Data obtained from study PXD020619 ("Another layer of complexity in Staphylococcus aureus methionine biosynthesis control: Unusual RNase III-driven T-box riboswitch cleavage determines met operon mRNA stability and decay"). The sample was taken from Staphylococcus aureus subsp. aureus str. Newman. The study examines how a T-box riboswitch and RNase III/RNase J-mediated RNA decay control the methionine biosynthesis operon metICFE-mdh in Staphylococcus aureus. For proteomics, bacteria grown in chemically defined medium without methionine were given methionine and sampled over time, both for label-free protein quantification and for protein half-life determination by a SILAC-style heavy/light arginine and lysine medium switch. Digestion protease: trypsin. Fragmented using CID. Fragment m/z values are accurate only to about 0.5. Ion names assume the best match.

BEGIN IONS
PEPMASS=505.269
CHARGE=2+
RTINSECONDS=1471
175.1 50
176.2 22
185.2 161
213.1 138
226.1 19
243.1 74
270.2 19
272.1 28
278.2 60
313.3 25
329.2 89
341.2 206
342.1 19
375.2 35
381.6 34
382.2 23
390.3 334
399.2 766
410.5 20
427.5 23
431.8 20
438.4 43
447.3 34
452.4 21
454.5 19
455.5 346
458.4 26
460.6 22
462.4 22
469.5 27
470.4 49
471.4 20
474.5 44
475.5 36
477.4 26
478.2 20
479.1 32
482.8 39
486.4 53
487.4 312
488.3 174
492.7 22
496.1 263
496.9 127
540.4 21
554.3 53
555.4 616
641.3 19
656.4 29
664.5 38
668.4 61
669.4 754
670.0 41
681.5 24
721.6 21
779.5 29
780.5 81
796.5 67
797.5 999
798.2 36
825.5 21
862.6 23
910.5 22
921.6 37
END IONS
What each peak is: y3 329.2; y4 458.4; y5 555.4; y5^2 278.2; y6 669.4; y7 797.5; y7^2 399.2; y8 910.5; b2 213.1; b3 341.2; b4 455.5; b6 681.5; b8 825.5; y7-17 780.5; y7-18^2 390.3; b4-17 438.4; b6-17 664.5; a3 313.3; y1 or a2 185.2; p-18^2 496.1
Ranked matches:
1) VIQNPEGSR[+10.0083] (prob. 99%)
PTMs: a heavy SILAC label on R9
Elemental formula: C35[13C]6H70N10[15N]4O15
Calculated monoisotopic mass: 1008.5228 Da
Cleavages seen: 7 of 8
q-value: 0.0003
Protein's organism: Staphylococcus aureus